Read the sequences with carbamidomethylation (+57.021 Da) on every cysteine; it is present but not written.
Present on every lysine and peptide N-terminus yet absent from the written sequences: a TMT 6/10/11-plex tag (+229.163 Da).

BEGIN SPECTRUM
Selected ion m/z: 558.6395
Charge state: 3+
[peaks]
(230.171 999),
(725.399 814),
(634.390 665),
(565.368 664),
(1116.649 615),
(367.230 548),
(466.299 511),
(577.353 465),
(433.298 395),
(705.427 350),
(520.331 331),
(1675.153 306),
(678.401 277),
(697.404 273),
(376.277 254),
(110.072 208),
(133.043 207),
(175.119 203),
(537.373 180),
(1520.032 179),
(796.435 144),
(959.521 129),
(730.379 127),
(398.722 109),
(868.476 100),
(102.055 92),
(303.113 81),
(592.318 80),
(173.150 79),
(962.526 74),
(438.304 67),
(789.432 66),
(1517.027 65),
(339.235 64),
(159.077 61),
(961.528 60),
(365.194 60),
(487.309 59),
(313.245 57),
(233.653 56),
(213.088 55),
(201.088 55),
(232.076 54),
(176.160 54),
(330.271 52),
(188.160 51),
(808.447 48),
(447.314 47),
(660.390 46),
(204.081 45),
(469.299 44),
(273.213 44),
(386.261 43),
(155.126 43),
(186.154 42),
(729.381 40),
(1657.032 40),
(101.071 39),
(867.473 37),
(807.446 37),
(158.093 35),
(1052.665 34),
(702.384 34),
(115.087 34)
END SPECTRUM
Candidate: HVVCAAETGSGK
Confidence: 0.99
Modified residues: only the fixed ones | Intensity explained: 64% | Cleavages seen: 11 of 11 | Protein: Probable ATP-dependent RNA helicase DDX28 (DDX28, Q9NUL7) | Location: 167-178 | Protein's organism: Homo sapiens | Order not fixed by the main ion series: none
Peak identities:
ion	m/z
immonium E	102.055
immonium H	110.072
immonium C(cam)	133.043
int. TG	159.077
int. AE	201.088
int. CA-CO	204.081
cleaved tag	230.171
int. CA	232.076
b2^2+	233.653
int. CAA	303.113
a1	339.235
b1	367.230
y1	376.277
b5^2+	398.722
y2	433.298
a2	438.304
b2	466.299
y3	520.331
a3	537.373
b3	565.368
y4	577.353
y5-H2O	660.390
y5	678.401
a4	697.404
b4	725.399
y6-H2O	789.432
b5	796.435
y6	807.446
b6	867.473

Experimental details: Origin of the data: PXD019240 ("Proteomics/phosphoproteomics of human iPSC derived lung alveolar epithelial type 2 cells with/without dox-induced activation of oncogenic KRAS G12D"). Organism: Homo sapiens. The proteins underwent trypsin digestion. Source instrument: Q Exactive HF-X. Note that fragments of known charge are reported as if singly charged.